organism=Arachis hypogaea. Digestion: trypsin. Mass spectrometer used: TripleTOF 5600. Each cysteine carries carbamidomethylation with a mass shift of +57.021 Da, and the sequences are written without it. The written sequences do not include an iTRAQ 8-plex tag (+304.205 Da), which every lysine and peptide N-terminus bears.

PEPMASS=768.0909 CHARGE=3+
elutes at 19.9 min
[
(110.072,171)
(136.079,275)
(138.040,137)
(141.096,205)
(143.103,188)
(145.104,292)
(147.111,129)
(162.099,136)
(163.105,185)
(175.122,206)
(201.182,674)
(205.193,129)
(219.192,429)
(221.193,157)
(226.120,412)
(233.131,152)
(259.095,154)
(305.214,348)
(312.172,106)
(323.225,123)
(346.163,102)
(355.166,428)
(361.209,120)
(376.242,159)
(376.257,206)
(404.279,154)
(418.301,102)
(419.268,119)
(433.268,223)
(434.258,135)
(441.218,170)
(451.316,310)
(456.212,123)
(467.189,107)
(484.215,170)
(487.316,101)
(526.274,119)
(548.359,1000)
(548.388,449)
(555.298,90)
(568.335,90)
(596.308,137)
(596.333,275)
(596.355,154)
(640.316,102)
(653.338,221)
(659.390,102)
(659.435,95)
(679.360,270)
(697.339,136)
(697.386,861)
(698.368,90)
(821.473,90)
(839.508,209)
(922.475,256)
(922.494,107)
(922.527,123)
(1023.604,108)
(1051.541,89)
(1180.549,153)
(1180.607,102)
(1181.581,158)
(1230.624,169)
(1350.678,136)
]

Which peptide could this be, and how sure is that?
AGYTPQEEVAIYQPK
Confidence: 0.99

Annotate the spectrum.
451.316 [y1], 839.508 [y4], 1023.604 [y6], 376.257 [b1], 433.268 [b2], 596.333 [b3], 697.386 [b4], 922.494 [b6], 1051.541 [b7], 1350.678 [b10], 659.390 [y3-NH3], 679.360 [b4-H2O], 568.335 [a3], 305.214 [whole tag]

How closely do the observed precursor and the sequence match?
The error is +1.8 ppm, given a calculated m/z of 768.0895.

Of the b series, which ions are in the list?
b1, b2, b3, b4, b6, b7 and b10.

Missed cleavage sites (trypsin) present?
No site was missed.